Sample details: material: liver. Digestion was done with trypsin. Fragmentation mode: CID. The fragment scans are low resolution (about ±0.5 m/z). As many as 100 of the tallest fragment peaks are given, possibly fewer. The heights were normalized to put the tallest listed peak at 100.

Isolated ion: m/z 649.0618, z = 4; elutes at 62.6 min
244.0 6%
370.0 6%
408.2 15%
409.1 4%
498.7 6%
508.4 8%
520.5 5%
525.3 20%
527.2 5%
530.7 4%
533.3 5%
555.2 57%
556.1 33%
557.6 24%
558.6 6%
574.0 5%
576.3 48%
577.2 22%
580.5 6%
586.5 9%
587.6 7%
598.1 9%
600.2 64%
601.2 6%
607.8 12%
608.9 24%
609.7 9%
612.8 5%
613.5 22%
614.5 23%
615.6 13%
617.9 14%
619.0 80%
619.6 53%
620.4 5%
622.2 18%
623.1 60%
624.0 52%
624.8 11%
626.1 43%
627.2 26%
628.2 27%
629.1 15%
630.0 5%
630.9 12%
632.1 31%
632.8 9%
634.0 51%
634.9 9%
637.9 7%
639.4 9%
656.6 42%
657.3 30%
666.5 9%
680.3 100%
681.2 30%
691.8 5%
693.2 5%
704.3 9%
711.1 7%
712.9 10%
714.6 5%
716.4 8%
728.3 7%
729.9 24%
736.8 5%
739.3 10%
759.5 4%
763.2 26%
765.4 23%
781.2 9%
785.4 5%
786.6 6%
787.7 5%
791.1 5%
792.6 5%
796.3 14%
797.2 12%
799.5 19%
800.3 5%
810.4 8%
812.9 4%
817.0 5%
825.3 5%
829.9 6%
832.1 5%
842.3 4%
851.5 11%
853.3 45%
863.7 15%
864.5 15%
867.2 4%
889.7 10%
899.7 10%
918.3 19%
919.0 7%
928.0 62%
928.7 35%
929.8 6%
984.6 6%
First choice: [Carbamidomethyl]-HWHADLRPDDSPLEAGLAFTC[Carbamidomethyl]K
P(correct): 35%
Could also be: HWH[Carbamidomethyl]ADLRPDDSPLEAGLAFTC[Carbamidomethyl]K (confidence 10%); H[Carbamidomethyl]WHADLRPDDSPLEAGLAFTC[Carbamidomethyl]K (confidence 10%); HWHAD[Carbamidomethyl]LRPDDSPLEAGLAFTC[Carbamidomethyl]K (confidence 5%)
Too few site-determining ions to place the modification firmly.
Peak annotations (top candidate):
y3 408.2
y3 isotope 409.1
y4 555.2
b14+++ 576.3
b15+++ 600.2
b16+++ 619.0
y5 626.1
y17+++ 630.9
b18+++ 680.3
b5 704.3
y6 739.3
y7 796.3
b13++ or b6-H2O 799.5
b15++ 899.7
b16++ 928.0
b17++ 984.6